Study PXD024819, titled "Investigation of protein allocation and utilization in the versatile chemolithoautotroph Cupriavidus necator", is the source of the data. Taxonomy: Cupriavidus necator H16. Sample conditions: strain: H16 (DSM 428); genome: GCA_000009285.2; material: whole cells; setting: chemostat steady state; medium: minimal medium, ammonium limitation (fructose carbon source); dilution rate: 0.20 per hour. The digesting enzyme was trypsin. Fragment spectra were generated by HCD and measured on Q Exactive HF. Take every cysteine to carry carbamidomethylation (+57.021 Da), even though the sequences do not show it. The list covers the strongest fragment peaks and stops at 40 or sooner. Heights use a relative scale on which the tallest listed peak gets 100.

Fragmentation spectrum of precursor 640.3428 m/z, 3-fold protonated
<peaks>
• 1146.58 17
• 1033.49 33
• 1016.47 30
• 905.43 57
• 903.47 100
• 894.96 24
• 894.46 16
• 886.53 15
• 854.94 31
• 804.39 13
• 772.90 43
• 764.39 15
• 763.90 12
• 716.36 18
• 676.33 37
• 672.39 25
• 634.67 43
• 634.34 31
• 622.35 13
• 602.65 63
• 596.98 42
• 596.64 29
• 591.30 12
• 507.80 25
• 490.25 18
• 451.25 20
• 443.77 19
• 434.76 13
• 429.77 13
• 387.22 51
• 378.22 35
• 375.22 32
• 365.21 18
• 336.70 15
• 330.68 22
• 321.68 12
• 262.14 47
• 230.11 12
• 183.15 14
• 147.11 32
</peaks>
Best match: LPARPHTLQTQWDIDK [near certain]
Modified residues: none
Chemical formula: C86H135N25O25
Calculated monoisotopic mass: 1918.0061 Da
Bonds covered: 12 of 15
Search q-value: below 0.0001
Protein: Asparaginase (ansA, Q0KAG0)
Order not shown by the fragments: A3-H6
Fragment annotation: y1 (147.11) | a2 (183.15) | int QT (230.11) | y2 (262.14) | b6^2 (336.70) | y3 (375.22) | b7-18^2 (378.22) | b7^2 (387.22) | b8-18^2 (434.76) | b8^2 (443.77) | y4 (490.25) | b9^2 (507.80) | y15^3 (602.65) | b11^2 (622.35) | p-18^3 (634.34) | p-17^3 (634.67) | b6 (672.39) | y5 (676.33) | b13-18^2 (763.90) | b13-17^2 (764.39) | b13^2 (772.90) | y6 (804.39) | y14^2 (854.94) | b8 (886.53) | y15-18^2 (894.46) | y15-17^2 (894.96) | y15^2 (903.47) | y7 (905.43) | y8-17 (1016.47) | y8 (1033.49) | y9 (1146.58)